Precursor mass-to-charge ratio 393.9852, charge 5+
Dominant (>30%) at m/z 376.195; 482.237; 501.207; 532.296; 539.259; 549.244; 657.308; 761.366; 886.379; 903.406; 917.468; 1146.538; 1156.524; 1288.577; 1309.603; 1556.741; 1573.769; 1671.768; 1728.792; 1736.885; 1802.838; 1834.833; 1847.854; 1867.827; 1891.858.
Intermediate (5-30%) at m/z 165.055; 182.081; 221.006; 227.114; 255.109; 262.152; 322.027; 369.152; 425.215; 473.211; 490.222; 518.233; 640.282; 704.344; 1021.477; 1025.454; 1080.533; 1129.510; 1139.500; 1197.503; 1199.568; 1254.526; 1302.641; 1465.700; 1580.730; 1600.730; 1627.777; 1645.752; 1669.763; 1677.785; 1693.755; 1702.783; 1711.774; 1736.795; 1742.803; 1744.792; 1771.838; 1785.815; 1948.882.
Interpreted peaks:
y1	182.081
y3	425.215
y4	482.237
y5	539.259
y10	1080.533
y13	1309.603
y14	1465.700
y15	1580.730
b5	501.207
b6	657.308
b9	886.379
b12	1156.524
y17-NH3	1834.833
y18-NH3	1891.858
b4-NH3	369.152
b6-NH3	640.282
b10-NH3	1025.454
b12-NH3	1139.500
b13-NH3	1254.526
a5	473.211
First choice: GGDRDRGGDRGGDRGGSRY
Reliability: 0.90
Close rivals: YGGDRDRGGDRGGDRGGSR, probability 0.10
Different peptides fit this precursor.
Modifications: none; Error: -0.7 ppm; Bond coverage: 9 of 18; Source protein: U1 small nuclear ribonucleoprotein 70 kDa (rnp-7, Q09584); Position in protein: 285-303; Species: Caenorhabditis elegans; Neutral mass: 1964.890 Da; Residues whose order the peaks leave open: G1-R4, G7-D9, R10-G12, D13-R14, S17-R18

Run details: Material from Caenorhabditis elegans was analysed. Sample details: strain: syp-4::ha(ie29); gfp::cosa-1(meIs8); genotype: HA-tagged SYP-4, GFP-tagged COSA-1; material: meiotic nuclei from germline; time: young adult (48 hours after L1); medium: peptone-enriched nematode growth medium with E. coli OP50; treatment: bait: anti-HA antibody (SYP-4::HA); extract: anti-HA immunoprecipitation, in-gel digestion. Digestion enzyme: chymotrypsin.